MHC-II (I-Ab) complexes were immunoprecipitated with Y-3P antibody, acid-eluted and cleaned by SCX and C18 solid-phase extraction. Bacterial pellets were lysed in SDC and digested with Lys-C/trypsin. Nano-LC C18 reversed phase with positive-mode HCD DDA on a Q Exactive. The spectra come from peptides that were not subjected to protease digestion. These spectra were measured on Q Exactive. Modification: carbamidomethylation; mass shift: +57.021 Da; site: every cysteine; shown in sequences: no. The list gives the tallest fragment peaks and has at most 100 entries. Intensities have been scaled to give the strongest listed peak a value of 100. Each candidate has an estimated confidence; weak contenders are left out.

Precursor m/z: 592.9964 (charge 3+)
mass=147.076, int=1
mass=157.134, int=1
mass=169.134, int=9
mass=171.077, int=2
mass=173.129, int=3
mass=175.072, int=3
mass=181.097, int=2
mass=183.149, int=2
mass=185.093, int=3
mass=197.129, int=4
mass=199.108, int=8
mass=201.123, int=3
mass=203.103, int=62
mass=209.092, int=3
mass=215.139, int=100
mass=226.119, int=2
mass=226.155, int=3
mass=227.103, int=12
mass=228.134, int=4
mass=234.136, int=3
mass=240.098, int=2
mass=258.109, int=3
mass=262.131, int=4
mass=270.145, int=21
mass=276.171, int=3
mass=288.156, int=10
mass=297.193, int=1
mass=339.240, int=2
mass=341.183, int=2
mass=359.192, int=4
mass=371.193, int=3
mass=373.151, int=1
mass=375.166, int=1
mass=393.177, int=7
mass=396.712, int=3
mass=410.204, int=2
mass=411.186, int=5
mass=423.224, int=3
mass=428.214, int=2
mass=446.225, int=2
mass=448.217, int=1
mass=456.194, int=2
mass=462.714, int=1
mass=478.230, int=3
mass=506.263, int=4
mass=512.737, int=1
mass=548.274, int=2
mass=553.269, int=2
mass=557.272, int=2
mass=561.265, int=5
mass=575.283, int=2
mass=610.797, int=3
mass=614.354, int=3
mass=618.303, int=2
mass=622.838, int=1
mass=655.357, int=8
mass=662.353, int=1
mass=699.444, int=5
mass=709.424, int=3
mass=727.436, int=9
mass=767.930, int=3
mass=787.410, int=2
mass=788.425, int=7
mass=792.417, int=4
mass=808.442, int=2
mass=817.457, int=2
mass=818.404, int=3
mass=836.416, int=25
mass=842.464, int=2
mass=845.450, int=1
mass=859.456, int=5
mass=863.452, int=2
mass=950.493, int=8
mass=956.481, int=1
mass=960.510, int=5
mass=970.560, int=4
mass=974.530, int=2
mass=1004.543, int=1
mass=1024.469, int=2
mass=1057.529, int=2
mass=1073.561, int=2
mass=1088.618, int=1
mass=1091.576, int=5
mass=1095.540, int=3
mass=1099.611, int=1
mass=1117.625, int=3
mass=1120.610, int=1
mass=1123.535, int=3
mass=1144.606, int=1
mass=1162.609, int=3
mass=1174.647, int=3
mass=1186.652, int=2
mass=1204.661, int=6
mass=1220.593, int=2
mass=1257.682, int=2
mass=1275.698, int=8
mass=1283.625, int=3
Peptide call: SSIASFKDPKISTSLPV
ID confidence: 90%
Could also be: nothing close
Elemental formula: C80H133N19O26
Calculated monoisotopic mass: 1775.9669 Da
Share of listed intensity explained: 37%
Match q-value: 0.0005
Protein's organism: Mus musculus
Ions assigned: 215.139 y2; 836.416 b8; 270.145 b3-H2O; 288.156 b3; 359.192 b4; 197.129 y2-H2O; 614.354 internal PKISTS; 175.072 b2; 1174.647 b11; 818.404 b8-H2O; 478.230 internal SFKD; 575.283 b6-H2O; 428.214 b5-H2O; 341.183 b4-H2O; 446.225 b5; 339.240 internal PKI; 147.076 a2